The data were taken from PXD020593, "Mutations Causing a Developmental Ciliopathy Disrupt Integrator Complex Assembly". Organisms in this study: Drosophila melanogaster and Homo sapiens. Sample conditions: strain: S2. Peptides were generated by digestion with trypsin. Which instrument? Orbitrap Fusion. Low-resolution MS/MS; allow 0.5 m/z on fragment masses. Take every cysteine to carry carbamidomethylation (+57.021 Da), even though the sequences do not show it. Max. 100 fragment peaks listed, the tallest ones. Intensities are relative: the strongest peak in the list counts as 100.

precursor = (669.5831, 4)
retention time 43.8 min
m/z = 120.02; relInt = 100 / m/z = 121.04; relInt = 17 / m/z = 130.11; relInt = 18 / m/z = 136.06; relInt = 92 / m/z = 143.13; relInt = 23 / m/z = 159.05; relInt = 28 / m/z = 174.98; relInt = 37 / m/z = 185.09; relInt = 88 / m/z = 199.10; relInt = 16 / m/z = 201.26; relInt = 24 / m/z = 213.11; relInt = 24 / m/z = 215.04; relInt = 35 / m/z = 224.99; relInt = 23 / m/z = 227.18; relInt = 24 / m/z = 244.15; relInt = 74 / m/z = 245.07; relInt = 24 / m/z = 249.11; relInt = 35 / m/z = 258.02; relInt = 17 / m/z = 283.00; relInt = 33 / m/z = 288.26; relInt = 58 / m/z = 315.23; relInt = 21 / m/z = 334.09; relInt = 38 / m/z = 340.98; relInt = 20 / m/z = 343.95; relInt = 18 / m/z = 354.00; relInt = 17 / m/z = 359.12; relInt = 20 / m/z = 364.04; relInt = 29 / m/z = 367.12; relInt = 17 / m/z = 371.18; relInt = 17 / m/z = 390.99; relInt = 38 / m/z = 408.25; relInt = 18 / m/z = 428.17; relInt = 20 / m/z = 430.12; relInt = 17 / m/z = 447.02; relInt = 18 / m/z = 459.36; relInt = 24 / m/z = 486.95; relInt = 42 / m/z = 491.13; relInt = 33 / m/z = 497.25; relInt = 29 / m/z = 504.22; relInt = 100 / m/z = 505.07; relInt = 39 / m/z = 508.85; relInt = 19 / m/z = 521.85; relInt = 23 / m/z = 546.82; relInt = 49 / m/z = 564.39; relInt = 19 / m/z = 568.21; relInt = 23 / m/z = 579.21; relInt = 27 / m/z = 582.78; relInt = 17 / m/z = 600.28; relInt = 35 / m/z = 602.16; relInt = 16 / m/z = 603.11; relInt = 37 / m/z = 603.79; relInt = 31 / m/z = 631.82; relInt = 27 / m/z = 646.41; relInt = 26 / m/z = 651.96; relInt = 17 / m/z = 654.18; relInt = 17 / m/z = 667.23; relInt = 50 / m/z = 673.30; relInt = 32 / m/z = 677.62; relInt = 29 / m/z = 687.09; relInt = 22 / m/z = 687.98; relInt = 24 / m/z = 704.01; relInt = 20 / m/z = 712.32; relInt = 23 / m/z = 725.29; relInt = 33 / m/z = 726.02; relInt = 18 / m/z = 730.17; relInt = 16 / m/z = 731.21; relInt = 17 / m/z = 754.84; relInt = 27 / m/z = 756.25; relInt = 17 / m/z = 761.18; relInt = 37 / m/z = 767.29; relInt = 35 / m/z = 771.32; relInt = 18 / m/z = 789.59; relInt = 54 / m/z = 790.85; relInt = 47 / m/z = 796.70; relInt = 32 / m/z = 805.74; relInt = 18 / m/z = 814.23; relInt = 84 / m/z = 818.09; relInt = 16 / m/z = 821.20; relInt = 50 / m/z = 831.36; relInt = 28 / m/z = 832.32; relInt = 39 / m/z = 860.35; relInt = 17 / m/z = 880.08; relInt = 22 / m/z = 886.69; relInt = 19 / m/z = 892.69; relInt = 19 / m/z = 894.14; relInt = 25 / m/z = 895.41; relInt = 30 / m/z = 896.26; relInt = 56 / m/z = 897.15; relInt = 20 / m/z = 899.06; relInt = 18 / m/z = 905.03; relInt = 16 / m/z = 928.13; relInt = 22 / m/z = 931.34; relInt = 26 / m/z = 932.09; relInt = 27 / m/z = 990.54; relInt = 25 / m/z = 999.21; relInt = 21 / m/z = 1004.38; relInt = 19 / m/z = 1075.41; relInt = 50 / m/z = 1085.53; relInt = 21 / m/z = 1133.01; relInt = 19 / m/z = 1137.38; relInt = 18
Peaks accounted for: y1 +R at 174.98; y3 +TD at 390.99; y4 +L at 504.22; y5 +Y at 667.23; y5++ at 334.09; y6 +F at 814.23; b2 +VL at 213.11; b7 at 832.32; b10++ +VHH at 603.11; b11++ +G at 631.82; b14++ +DGV at 767.29; b15++ +Q at 831.36; b16++ +E at 896.26; a2 at 185.09; b8 or b17++ at 931.34; imm F at 120.02; imm Y at 136.06; y4 13C at 505.07
Leading candidate: VLYIDIDVHHGDGVQEAFYLTDR [0.99]
Formula: C121H179N31O38 | Theoretical neutral mass: 2674.3027 Da | Precursor error: +0.2 ppm | Intensity explained: 31% | Bonds covered: 12 of 22 | Protein: Histone deacetylase (HDAC3, Q9VNC2) | Position in protein: 169-191 | Protein's organism: Drosophila melanogaster | Residues the ladder does not order: V1-L2, Y3-D7, V8-H10, D12-V14, T21-D22